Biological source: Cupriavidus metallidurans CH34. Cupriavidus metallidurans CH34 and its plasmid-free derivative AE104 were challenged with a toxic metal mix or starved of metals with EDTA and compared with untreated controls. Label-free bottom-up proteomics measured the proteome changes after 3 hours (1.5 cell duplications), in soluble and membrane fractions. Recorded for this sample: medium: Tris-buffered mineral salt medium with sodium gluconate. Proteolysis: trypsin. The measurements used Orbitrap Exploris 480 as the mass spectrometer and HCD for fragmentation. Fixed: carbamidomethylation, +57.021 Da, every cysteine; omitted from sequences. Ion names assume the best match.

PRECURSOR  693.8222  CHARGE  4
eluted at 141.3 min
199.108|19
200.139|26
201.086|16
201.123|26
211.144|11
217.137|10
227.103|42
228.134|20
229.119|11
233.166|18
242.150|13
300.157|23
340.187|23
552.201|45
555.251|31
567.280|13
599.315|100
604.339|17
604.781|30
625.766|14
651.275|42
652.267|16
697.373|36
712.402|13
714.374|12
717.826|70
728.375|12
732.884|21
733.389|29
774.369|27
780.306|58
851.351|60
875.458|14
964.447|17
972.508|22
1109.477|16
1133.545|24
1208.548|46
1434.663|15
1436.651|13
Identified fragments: 552.201 -> y4; 651.275 -> y5 +V; 780.306 -> y6 +E; 851.351 -> y7 +A; 964.447 -> y8 +L; 1109.477 -> b9; 555.251 -> b9^2+; 1208.548 -> b10 +V; 604.781 -> b10^2+; 1434.663 -> b12 +PE; 717.826 -> b12^2+; 774.369 -> b13^2+ +I; 199.108 -> int. PE-CO; 200.139 -> int. NL-CO; 201.086 -> int. AE; 201.123 -> int. EV-CO; 227.103 -> int. PE; 228.134 -> int. NL; 229.119 -> int. EV; 300.157 -> int. AEV; 340.187 -> int. PEI
Assignment: ALHDSFHWDVPEIFNLAEVCCGR [90%]
Mods: only the fixed ones
Matched intensity: 62%
Backbone bonds with an ion: 9 of 22
Protein match: Acyl-CoA synthetase (Rmet_1061, Q1LPH9)
Species: Cupriavidus metallidurans
Measured neutral mass: 2771.260 Da